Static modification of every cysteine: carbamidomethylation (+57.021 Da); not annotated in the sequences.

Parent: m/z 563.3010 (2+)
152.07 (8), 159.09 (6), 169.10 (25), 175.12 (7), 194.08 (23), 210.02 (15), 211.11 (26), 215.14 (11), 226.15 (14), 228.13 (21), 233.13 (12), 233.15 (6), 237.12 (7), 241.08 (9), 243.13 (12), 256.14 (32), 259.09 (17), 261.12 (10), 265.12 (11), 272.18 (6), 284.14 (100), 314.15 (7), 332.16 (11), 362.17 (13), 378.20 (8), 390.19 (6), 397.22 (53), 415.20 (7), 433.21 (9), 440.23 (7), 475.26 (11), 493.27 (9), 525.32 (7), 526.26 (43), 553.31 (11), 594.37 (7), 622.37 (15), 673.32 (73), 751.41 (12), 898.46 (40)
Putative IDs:
- VQPKPWLEE	90%
Mods: none; Calculated monoisotopic mass: 1124.5866 Da; Mass error: +0.7 ppm; Explained intensity: 44%; Backbone bonds with an ion: 3 of 8; Measured neutral mass: 1124.587 Da
Peak identities: 159.09 [imm. W], 211.11 [b2-NH3], 228.13 [b2], 259.09 [y2-H2O], 390.19 [y3], 397.22 [int. PWL], 525.32 [int. KPWL], 526.26 [int. PWLE], 622.37 [int. PKPWL], 673.32 [y5], 751.41 [int. PKPWLE], 898.46 [y7]

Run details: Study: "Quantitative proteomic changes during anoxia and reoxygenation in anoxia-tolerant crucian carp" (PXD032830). Proteolytic enzyme: trypsin. For these measurements the instrument was Q Exactive.